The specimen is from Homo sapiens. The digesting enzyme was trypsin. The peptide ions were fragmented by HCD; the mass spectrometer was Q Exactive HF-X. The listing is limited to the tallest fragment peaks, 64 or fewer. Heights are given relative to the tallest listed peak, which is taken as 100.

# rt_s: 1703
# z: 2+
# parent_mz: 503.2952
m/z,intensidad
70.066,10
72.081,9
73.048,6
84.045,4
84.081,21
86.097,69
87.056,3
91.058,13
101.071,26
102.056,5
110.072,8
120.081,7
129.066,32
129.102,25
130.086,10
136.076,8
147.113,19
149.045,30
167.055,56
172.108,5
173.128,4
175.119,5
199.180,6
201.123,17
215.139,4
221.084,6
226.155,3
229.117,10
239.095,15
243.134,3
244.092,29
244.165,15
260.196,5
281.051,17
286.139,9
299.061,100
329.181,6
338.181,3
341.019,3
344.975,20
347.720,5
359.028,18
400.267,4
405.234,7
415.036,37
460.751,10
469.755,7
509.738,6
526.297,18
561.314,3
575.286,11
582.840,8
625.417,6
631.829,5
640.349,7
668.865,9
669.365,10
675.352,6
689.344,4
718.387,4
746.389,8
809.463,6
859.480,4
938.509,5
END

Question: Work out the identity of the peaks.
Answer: 84.081 is Imm-K-17, 86.097 is Imm-L/I, 87.056 is Imm-N, 129.102 is y1-18, 130.086 is y1-17, 136.076 is Imm-Y, 147.113 is y1, 260.196 is y2, 338.181 is b6^2, 561.314 is b5, 675.352 is b6, 746.389 is b7, 859.480 is b8

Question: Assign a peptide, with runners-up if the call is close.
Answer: RGAYLNALK
Match probability: 95%
Competing matches: nothing close

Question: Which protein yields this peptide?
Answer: Ubiquitin carboxyl-terminal hydrolase 9X (USP9X, Q93008), residues 1145 to 1153; it is shared, with other genes numbering 1.

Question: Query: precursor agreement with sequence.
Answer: The computed m/z is 503.2956; the error is therefore -0.9 ppm.

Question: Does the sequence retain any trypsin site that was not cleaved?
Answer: 1: after R1.

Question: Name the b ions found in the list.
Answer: b5, b6, b7 and b8.